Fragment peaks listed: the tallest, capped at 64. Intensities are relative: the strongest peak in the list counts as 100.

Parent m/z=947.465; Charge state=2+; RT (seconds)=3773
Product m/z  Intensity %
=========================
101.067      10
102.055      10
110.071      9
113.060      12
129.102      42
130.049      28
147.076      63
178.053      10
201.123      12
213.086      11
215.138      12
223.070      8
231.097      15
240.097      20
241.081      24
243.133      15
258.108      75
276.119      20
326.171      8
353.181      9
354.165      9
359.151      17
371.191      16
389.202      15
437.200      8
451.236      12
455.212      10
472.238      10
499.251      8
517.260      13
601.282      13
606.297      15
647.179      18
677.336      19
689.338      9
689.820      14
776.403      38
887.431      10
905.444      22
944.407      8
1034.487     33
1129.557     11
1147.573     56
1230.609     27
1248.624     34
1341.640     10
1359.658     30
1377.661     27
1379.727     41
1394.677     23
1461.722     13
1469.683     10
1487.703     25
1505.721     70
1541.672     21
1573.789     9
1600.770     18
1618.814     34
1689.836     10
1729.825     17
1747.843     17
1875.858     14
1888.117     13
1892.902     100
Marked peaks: 102.055 -> Imm-E; 110.071 -> Imm-H; 130.049 -> y1-NH3; 147.076 -> y1; 213.086 -> int TE-H2O; 215.138 -> int LT; 231.097 -> int TE; 243.133 -> int EL; 258.108 -> y2-H2O; 276.119 -> y2; 371.191 -> y3-H2O; 389.202 -> y3; 472.238 -> int LTEQ; 499.251 -> y4-H2O; 517.260 -> y4; 606.297 -> b5; 677.336 -> b6; 689.338 -> b12(2+); 776.403 -> b7; 887.431 -> b8-H2O; 905.444 -> b8; 1034.487 -> b9; 1129.557 -> b10-H2O; 1147.573 -> b10; 1230.609 -> b11-H2O; 1248.624 -> b11; 1359.658 -> b12-H2O; 1377.661 -> b12; 1487.703 -> b13-H2O; 1505.721 -> b13; 1618.814 -> b14; 1729.825 -> b15-H2O; 1747.843 -> b15
Interpretation: (pyro)-QKHTQAVEELTEQLEQ (confident)
Formula: C80H128N22O31
Taxon: Mus musculus
Precursor neutral mass: 1892.915 Da
Residues whose order the peaks leave open: Q1-Q5

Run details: Species: Mus musculus. Protease digestion: not performed. Instrument for these spectra: Q Exactive.